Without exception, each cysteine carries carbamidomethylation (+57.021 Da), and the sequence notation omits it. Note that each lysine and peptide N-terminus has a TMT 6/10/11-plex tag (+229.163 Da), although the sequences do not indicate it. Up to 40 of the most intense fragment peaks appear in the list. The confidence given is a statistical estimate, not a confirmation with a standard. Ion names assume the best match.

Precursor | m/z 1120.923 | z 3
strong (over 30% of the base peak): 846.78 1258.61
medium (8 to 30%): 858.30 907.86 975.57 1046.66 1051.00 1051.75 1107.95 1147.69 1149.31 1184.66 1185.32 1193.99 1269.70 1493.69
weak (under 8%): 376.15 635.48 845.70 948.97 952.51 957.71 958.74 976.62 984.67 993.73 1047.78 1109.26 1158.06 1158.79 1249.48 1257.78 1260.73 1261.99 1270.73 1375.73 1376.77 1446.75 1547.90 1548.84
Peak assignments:
635.48 b10++
858.30 b14++
907.86 b15++
952.51 b7+
975.57 y6+
976.62 y6+ isotope
984.67 b17-H2O++
993.73 b17++
1046.66 y7+ or y17++
1051.00 b18++
1107.95 b19++
1147.69 y8+
1149.31 b20-H2O++
1158.06 b20++
1184.66 b21-H2O++
1193.99 b21++
1258.61 b22++
1260.73 y9+
1261.99 y21++
1269.70 b10+
1270.73 b10+ isotope
1375.73 y10+
1376.77 y10+ isotope
1446.75 y11+
1493.69 b26++
1547.90 y12+
1548.84 y12+ isotope
Matches:
  GETHQGIGLFPSNFVTADLTAEPEMIK (prob. 99%)
PTMs: only the fixed ones
Elemental formula: C145[13C]8H240N34[15N]2O46S
Calculated monoisotopic mass: 3359.7477 Da
Bond coverage: 13 of 26
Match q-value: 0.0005
From protein: Signal transducing adapter molecule 1 (STAM, Q92783)
Observed mass: 3359.747 Da

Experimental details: The specimen is from Homo sapiens. Recorded for this sample: material: cell line lysate. Enzyme used for proteolysis: trypsin. Precursors were fragmented using CID; instrument: Orbitrap Fusion. Low-resolution MS/MS; allow 0.5 m/z on fragment masses.